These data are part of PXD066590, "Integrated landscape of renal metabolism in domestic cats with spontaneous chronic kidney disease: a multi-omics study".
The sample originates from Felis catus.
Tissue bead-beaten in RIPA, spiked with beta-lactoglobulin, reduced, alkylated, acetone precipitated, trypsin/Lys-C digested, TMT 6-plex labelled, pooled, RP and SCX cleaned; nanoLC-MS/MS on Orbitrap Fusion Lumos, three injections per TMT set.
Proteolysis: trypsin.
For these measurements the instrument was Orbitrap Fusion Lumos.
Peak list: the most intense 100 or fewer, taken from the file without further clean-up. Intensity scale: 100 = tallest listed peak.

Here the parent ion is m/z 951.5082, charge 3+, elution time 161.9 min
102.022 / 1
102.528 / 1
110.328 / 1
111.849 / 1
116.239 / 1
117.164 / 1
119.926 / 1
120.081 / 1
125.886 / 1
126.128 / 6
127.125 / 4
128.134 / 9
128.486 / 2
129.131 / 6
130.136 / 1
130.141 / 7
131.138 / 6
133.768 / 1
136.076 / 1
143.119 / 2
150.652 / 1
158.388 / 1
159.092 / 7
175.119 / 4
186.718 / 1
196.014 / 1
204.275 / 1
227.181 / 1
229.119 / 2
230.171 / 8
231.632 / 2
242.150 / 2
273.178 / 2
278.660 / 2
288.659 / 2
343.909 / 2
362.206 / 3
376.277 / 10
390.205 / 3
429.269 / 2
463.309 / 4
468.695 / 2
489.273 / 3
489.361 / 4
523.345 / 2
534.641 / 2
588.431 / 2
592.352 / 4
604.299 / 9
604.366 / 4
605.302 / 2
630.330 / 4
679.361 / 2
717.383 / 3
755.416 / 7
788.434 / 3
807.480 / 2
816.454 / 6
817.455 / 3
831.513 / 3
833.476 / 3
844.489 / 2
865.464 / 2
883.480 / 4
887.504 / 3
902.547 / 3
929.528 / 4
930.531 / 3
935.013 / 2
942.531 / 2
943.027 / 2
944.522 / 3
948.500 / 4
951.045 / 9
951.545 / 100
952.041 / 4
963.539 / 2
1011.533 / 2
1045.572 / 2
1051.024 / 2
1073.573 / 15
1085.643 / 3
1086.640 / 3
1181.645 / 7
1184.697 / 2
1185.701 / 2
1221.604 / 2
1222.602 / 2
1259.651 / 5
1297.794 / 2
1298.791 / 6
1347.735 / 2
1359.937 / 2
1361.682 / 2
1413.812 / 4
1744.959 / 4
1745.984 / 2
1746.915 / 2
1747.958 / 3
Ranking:
#1 (tmt)-TLEQSVGEWLEAVGLQQYESK(tmt) (0.99)
Formula: C122[13C]8H204N28[15N]2O41
Mass error: +0.6 ppm
Bond coverage: 12 of 20
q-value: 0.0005
Source protein: Ankyrin repeat and sterile alpha motif domain containing 1A (ANKS1A, A0ABI8A7W1)
Protein positions: 717-737
Protein's organism: Felis catus
Precursor neutral mass: 2851.503 Da
Explained peaks:
reporter	126.128
reporter	127.125
reporter	128.134
reporter	129.131
reporter	130.136
reporter	130.141
reporter	131.138
imm(Y)	136.076
imm(W)	159.092
intact tag	230.171
y1+	376.277
y2+	463.309
y3+	592.352
y4+	755.416
b5+	788.434
y5-H2O+	865.464
y5+	883.480
b6+	887.504
b7+	944.522
y6+	1011.533
a8+	1045.572
b8+	1073.573
y8+	1181.645
b9+	1259.651